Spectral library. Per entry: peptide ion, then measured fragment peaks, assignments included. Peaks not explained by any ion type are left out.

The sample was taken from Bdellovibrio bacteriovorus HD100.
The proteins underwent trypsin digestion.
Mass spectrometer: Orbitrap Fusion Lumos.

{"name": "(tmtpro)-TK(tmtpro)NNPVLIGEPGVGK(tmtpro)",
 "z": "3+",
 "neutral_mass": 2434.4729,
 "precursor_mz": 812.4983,
 "masses": [155.08,254.15,305.21,310.21,381.25,406.26,419.78,451.32,476.81,508.34,533.83,582.35,607.41,631.89,664.43,688.43,736.46,744.97,761.48,773.48,838.00,838.50,872.51,890.53,929.54,947.55,952.61,1060.63,1066.65,1173.72,1262.77,1369.83,1375.86,1488.94,1675.01],
 "heights": [5,3,6,3,19,3,3,12,6,46,69,27,10,98,17,82,3,21,100,14,13,15,5,4,3,31,4,13,16,8,5,4,5,3,3],
 "assignment": ["int(PG)","int(PGV)","cleaved tag","int(PVL)","y5++","b1+","b2++","y1+","b3++","y2+","b4++","b5++","y3+","b6++","y4+","b7++","b8-NH3++","b8++","y5+","b9++","b10++","b10++ isotope","y6-H2O+","y6+","y7-H2O+","y7+","b3+","y8+","b4+","y9+","b6+","y11+","b7+","b8+","b10+"]}
Posterior probability: 99%

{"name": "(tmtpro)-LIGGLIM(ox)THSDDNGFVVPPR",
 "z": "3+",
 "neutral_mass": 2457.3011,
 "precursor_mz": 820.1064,
 "masses": [305.21,352.20,369.22,390.31,418.30,468.29,531.38,645.42,712.34,758.51,771.45,814.44,843.60,871.59,885.49,937.97,946.47,1000.53,1115.55,1202.58,1339.63,1440.68],
 "heights": [20,28,100,12,32,22,20,50,16,76,17,18,18,21,20,13,25,19,26,75,28,16],
 "assignment": ["cleaved tag","y3-NH3+","y3+","a1+","b1+","y4+","b2+","b4+","y13-NH3++","b5+","y7+","precursor-NH3+++","a6+","b6+","y8+","b15-NH3++","b15++","y9+","y10+","y11+","y12+","y13+"]}
Posterior probability: 99%

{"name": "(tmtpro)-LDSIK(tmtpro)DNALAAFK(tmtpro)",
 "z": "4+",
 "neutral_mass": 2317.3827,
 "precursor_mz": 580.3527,
 "masses": [120.08,230.08,256.16,299.70,301.11,305.21,335.22,418.30,451.32,533.32,548.33,583.37,598.39,602.34,620.36,640.89,662.38,669.42,697.91,724.92,740.46,789.97,825.49,853.55,861.00],
 "heights": [26,8,3,13,5,17,4,13,100,28,17,58,77,19,51,61,16,52,58,7,43,16,8,6,4],
 "assignment": ["imm F","int(DN)","int(ALA)","y2++","int(DNA)","cleaved tag","y3++","b1+","y1+","b2+","int(K(tmtpro)D)","b5++","y2+","b3-H2O+","b3+","b6++","int(K(tmtpro)DN)","y3+","b7++","b8-NH3++","y4+","b9++","b10++","y5+","b11++"]}
Posterior probability: 99%

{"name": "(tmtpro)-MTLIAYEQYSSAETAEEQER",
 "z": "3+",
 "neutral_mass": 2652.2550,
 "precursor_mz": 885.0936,
 "masses": [136.08,175.12,207.11,235.11,240.10,258.11,293.11,304.16,364.15,421.17,432.22,436.26,519.30,537.30,561.26,622.39,632.38,650.39,690.30,761.34,763.47,834.51,862.39,973.42,991.43,997.57,1062.47,1126.61,1149.50,1218.52,1219.52,1236.53,1254.68,1399.59],
 "heights": [39,7,5,6,11,6,18,5,4,9,10,9,3,14,15,4,4,72,14,16,67,100,28,7,25,21,22,22,27,4,5,41,12,17],
 "assignment": ["imm Y","y1+","int(AY-CO)","int(AY)","int(EQ-H2O)","int(EQ)","int(YE)","y2+","int(AYE)","int(YEQ)","y3+","b1+","b2-H2O+","b2+","y4+","a3+","b3-H2O+","b3+","y5+","y6+","b4+","b5+","y7+","y8-H2O+","y8+","b6+","y9+","b7+","y10+","y11-H2O+","y11-NH3+","y11+","b8+","y12+"]}
Posterior probability: 99%